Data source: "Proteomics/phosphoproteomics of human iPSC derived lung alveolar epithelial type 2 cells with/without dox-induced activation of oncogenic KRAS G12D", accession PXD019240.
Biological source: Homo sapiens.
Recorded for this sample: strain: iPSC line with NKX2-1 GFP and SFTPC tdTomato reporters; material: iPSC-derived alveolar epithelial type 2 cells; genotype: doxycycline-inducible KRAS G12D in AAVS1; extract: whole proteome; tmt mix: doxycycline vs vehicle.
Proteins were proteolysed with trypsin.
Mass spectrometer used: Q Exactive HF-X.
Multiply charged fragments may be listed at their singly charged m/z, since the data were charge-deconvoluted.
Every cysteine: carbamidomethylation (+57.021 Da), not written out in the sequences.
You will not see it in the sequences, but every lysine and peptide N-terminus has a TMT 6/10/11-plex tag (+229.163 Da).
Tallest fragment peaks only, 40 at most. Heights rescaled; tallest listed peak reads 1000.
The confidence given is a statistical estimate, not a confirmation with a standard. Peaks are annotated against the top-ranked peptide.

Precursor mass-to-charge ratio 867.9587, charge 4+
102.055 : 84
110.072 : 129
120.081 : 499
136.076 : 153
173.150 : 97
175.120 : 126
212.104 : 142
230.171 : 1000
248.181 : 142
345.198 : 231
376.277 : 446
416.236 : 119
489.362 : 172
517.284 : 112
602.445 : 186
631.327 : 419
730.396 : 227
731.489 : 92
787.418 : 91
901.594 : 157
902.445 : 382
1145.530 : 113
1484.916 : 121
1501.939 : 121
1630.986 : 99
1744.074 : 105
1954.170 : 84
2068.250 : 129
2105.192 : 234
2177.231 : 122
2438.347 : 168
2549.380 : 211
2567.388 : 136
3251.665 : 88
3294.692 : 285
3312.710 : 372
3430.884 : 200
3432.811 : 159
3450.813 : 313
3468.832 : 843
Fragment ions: none made
Likeliest peptide: unidentified
Measured neutral mass: 3467.806 Da